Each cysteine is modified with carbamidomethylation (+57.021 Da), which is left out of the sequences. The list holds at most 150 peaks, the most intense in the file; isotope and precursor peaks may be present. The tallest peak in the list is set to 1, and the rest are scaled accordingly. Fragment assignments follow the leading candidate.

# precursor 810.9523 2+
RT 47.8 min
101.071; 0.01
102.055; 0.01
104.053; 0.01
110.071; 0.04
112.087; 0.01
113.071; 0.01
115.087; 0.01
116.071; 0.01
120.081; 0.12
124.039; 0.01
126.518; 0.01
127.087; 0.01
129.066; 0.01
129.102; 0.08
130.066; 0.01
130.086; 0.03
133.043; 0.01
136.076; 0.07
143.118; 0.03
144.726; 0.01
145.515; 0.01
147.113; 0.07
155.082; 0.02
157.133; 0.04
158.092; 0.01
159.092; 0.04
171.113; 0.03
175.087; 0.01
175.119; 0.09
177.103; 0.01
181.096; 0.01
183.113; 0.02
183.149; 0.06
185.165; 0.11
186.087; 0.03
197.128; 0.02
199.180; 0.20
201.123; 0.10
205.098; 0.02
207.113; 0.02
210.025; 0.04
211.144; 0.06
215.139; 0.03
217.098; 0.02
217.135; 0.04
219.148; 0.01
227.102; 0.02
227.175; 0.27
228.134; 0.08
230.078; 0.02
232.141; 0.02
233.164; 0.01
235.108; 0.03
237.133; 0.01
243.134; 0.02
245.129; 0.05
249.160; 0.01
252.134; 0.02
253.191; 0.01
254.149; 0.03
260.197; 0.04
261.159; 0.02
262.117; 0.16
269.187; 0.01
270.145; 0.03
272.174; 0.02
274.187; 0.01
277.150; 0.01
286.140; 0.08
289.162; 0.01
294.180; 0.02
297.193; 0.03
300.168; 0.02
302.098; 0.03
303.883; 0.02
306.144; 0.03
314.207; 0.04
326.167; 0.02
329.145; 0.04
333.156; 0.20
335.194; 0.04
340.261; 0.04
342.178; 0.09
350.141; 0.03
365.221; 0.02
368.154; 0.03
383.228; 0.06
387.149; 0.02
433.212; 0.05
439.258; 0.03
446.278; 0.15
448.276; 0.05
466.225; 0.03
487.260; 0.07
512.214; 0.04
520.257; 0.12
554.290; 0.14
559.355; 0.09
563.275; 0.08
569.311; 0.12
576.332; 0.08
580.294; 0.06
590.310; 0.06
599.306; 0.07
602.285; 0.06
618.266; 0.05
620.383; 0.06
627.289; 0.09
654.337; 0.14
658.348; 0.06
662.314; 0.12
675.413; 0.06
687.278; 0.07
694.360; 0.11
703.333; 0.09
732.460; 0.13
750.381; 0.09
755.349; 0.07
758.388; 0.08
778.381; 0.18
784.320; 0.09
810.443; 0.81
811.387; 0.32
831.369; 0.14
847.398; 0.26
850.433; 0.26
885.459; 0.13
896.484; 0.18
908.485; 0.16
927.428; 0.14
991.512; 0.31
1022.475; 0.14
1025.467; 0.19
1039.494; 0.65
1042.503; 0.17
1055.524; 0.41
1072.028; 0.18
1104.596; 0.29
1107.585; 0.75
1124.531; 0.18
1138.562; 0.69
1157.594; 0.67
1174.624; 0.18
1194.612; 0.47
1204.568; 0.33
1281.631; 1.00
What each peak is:
| m/z | ion |
|---|---|
| 1281.631 | y11 |
| 1107.585 | y9 |
| 1194.612 | y10 |
| 227.175 | b2 |
| 199.180 | a2 |
| 896.484 | y7 |
| 446.278 | y3 |
| 554.290 | y9^2 |
| 662.314 | int. PNSSYL |
| 559.355 | y4 |
| 129.102 | y1-H2O |
| 147.113 | y1 |
| 136.076 | imm Y |
| 314.207 | int. LLS |
| 260.197 | y2 |
| 340.261 | b3 |
| 159.092 | imm W |
| 130.086 | y1-NH3 |
Leading candidate: LLLSSPNSSYLWIK 99%
Chemical formula: C77H121N17O21
Error: -1.4 ppm
Explained intensity: 25%
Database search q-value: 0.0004
Protein match: Suppressor of forked domain-containing protein (PPAR00522_LOCUS9007, A0A7S0UYL4)
Position in protein: 232-245
Another precursor seems to contribute: FNAIQEELVQLSTK, charge 2, m/z 810.44; its peaks: b2 262.117, b3 333.156, y3 335.194, y4 448.276, y5 576.332, y10 1174.624

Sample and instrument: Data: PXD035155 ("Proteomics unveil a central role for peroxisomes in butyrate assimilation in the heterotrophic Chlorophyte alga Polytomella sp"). Sampled organism(s): Polytomella sp. SAG 198.80. Sample conditions: strain: SAG 198.80; material: cells; medium: HAP medium with acetate (1 gC/L); time: exponential growth phase. Digestion protease: trypsin. MS used: Q Exactive HF.